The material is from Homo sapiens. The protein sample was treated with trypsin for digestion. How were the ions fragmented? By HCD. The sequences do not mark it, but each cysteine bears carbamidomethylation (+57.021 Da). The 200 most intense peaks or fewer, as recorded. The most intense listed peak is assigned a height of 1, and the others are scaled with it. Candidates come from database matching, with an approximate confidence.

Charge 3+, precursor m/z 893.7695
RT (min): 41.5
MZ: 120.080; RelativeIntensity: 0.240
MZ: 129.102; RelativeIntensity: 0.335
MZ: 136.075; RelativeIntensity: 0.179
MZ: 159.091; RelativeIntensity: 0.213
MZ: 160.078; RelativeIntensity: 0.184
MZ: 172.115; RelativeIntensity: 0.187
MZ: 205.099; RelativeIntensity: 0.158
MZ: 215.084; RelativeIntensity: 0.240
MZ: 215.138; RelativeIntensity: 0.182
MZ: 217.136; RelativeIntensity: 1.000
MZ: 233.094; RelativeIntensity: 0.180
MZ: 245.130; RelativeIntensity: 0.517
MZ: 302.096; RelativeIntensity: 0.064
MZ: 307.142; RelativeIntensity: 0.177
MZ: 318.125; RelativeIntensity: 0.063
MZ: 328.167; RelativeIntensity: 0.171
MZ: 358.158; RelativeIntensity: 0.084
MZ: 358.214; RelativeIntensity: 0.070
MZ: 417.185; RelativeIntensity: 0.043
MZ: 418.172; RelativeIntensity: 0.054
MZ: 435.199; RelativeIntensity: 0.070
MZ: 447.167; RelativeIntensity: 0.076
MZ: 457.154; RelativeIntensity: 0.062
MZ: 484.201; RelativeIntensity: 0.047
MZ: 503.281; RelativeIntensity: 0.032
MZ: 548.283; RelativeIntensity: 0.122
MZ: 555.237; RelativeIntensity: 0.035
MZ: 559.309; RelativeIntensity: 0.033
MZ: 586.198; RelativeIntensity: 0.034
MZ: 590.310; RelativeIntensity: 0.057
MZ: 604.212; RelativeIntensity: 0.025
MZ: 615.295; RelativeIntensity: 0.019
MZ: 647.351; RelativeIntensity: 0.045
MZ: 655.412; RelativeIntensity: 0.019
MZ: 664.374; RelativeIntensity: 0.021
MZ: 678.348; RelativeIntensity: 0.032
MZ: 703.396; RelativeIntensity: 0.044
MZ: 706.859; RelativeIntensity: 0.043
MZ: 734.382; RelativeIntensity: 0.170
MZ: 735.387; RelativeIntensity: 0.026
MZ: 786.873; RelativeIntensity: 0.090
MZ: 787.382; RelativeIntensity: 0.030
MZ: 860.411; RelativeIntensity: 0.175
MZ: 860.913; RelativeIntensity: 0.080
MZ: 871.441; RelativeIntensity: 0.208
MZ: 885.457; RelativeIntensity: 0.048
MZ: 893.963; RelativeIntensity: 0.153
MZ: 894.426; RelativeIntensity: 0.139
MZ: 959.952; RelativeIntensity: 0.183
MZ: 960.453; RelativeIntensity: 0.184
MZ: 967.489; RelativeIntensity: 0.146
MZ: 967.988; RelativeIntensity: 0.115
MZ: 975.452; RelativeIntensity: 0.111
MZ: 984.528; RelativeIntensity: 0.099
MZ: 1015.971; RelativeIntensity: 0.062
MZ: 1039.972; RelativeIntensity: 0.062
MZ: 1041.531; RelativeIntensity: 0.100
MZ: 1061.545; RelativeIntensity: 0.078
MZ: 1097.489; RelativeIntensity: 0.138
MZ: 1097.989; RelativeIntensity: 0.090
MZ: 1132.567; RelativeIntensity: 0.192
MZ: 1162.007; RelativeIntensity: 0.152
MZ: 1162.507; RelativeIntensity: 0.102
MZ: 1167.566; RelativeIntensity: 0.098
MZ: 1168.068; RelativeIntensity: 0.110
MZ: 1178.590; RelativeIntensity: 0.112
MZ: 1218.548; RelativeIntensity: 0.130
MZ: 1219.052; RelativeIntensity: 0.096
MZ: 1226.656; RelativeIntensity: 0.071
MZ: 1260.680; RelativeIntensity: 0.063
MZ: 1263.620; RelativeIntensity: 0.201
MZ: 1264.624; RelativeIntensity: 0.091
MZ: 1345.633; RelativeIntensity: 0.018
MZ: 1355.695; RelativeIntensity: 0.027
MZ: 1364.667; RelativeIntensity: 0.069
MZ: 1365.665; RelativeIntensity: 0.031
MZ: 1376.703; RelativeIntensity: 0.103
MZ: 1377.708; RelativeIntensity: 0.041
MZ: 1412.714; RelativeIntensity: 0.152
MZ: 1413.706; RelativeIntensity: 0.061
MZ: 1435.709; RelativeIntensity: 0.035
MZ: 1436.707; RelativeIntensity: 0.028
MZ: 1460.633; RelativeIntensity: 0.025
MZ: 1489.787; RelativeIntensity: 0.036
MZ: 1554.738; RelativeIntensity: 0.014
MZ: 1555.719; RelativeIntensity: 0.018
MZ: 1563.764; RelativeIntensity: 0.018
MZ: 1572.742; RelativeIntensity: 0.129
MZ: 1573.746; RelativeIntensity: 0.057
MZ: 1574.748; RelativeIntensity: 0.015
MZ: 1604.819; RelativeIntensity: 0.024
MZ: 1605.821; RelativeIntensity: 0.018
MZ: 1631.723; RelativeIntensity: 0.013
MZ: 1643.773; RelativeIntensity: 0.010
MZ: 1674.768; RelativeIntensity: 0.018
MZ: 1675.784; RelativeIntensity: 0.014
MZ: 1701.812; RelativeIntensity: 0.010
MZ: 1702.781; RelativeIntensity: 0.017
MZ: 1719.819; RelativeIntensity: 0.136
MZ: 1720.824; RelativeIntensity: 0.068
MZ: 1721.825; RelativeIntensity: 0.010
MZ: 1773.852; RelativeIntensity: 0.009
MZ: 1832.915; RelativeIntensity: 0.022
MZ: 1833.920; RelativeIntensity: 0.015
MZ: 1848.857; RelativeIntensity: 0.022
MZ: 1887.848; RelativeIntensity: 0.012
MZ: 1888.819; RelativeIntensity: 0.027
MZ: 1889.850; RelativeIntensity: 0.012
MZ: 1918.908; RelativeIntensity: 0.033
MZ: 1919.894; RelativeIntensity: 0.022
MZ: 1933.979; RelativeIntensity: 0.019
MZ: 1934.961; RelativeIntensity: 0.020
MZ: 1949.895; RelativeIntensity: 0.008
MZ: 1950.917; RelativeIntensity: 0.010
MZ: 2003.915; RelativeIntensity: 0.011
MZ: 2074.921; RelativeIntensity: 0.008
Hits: {"MTLADDVTLDDLIMAKDDLSGADIK": "secure"}
Molecular formula: C113H191N27O43S2; Calculated mass: 2678.3030 Da; Precursor mass error: -6.1 ppm; Intensity explained: 27%; Bond coverage: 14 of 24; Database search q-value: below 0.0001; From protein: 26S proteasome regulatory subunit 4 (PSMC1, P62191); Residues: 372-396; Protein's organism: Homo sapiens
Ions assigned:
- y5, 503.281
- y6, 590.310
- y7, 703.396
- y10, 1061.545
- y11, 1132.567
- y12, 1263.620
- y13, 1376.703
- y14, 1489.787
- y15, 1604.819
- y16, 1719.819
- y17, 1832.915
- y18, 1933.979
- y18++, 967.489
- y22++, 1167.566
- b2, 233.094
- y1-H2O, 129.102
- y16-H2O, 1701.812
- b2-H2O, 215.084
- b3-H2O, 328.167
- a2, 205.099
- internal-ADD, 302.096
- internal-LIM, 358.214
- y18++ isotope, 967.988
- y22++ isotope, 1168.068
- y12 isotope, 1264.624
- y13 isotope, 1377.708
- y15 isotope, 1605.821
- y16 isotope, 1720.824
- y16 2nd isotope, 1721.825
- y17 isotope, 1833.920